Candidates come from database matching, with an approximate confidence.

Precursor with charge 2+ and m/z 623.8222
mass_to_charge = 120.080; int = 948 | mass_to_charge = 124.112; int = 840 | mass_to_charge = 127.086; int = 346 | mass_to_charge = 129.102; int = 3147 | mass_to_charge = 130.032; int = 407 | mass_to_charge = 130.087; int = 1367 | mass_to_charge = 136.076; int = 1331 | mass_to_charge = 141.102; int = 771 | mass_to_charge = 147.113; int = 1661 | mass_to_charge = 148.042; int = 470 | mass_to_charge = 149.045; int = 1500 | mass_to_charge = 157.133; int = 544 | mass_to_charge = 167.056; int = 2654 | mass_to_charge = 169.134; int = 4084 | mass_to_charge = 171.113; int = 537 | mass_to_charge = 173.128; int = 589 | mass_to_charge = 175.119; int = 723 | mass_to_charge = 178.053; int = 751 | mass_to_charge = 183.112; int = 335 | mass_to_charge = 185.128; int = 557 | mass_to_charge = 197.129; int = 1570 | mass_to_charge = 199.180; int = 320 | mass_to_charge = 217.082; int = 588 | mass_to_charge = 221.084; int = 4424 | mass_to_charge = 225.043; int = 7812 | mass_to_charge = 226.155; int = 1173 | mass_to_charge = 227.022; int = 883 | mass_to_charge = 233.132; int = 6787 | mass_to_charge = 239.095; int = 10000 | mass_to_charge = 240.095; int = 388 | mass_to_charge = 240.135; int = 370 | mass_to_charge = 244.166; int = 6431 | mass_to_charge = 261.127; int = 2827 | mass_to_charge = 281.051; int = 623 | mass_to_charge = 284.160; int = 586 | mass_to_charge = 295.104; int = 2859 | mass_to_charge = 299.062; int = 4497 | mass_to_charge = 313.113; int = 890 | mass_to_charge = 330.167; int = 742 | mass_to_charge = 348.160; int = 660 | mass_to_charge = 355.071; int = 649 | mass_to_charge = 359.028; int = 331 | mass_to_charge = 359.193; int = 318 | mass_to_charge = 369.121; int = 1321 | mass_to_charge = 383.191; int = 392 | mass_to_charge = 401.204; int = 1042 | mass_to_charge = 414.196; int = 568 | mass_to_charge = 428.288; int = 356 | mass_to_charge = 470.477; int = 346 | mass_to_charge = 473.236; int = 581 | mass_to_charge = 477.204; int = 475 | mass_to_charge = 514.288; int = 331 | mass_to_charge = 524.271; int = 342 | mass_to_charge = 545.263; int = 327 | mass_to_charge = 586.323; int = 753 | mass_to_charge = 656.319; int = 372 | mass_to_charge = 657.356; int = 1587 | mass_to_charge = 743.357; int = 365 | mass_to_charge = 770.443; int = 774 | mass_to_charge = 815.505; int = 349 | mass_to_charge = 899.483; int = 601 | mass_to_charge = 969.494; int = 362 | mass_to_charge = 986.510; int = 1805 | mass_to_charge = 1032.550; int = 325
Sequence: M[Oxidation]LSEIAINDPK, confident, 99%
Monoisotopic mass: 1245.6275 Da
Bond coverage: 9 of 10
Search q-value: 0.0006
Measured neutral mass: 1245.630 Da
Residues the ladder does not order: M1-L2
Fragment assignments:
ion	m/z
y1	147.113
y2	244.166
y3	359.193
y4	473.236
y5	586.323
y6	657.356
y7	770.443
y8	899.483
y9	986.510
b2	261.127
b3	348.160
b4	477.204
y1-H2O	129.102
y1-NH3	130.087
y2-H2O	226.155
y9-NH3	969.494
b2-CH4SO	197.129
b3-CH4SO	284.160
a2	233.132
int(LSE)	330.167
int(SEIA)	401.204
int(AIND)	414.196

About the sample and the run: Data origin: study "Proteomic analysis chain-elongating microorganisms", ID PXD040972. Sample conditions: organism: Clostridium kluyveri-dominated enrichment culture; material: cell pellet; medium: mineral medium. Cleavage enzyme: trypsin. The instrument in this experiment was Q Exactive; ions were fragmented by HCD.